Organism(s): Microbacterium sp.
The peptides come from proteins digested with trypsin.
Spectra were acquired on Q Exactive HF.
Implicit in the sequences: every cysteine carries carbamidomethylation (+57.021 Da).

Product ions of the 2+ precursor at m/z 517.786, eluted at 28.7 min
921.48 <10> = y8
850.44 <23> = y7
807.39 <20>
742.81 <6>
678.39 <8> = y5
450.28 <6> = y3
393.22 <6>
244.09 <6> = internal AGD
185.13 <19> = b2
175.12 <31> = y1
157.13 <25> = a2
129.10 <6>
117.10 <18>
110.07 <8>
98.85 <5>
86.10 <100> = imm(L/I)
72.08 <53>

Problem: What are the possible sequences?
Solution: LAGDLDFKR
Match probability: 99%

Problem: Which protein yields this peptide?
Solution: Threonine synthase (thrC, A0A4Y4B651, Microbacterium maritypicum), residues 202 to 210; the same sequence is also encoded elsewhere (other genes: 1).

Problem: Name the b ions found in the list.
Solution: b2.

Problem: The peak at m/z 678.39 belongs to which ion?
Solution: m/z 678.39, ion y5, the last 5 residues (LDFKR), charge 1+.